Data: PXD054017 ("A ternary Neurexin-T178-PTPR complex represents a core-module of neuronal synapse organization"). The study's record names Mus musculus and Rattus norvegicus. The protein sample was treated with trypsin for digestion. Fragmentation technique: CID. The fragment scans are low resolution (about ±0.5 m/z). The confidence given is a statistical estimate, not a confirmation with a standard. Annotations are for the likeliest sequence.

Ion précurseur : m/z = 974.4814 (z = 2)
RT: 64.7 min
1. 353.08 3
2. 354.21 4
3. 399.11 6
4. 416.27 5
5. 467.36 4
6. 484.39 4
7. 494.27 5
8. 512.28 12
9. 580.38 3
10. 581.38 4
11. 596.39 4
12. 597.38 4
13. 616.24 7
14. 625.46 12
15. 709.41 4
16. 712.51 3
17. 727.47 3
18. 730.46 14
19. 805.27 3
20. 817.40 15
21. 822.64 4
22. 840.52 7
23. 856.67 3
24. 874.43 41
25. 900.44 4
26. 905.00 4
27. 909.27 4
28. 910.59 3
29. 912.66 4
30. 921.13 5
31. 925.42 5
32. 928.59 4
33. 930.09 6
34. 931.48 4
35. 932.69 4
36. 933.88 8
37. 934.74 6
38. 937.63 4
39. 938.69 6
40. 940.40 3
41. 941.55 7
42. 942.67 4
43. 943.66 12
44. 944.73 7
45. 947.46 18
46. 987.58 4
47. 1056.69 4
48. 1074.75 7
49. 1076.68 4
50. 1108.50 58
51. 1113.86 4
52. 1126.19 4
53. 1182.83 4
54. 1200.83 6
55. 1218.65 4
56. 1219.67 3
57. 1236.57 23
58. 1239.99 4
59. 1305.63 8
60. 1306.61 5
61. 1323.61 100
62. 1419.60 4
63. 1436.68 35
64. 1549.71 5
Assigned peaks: 1323.61: y12; 1108.50: y10; 874.43: y8; 1436.68: y13; 1236.57: y11; 817.40: y7; 730.46: y6; 512.28: b5; 625.46: b6; 1305.63: y12-H2O; 616.24: y5; 840.52: b8; 1074.75: b10; 399.11: b4; 494.27: b5-H2O; 416.27: y3-H2O; 1549.71: y14; 484.39: a5; 822.64: b8-H2O; 1056.69: b10-H2O; 987.58: b9; 1419.60: y13-NH3; 712.51: b7
Plausible peptides: {"LGDLLISQFSGSNAE[Dehydrated]QMR": "medium, 65%"}
Neutral mass: 1946.948 Da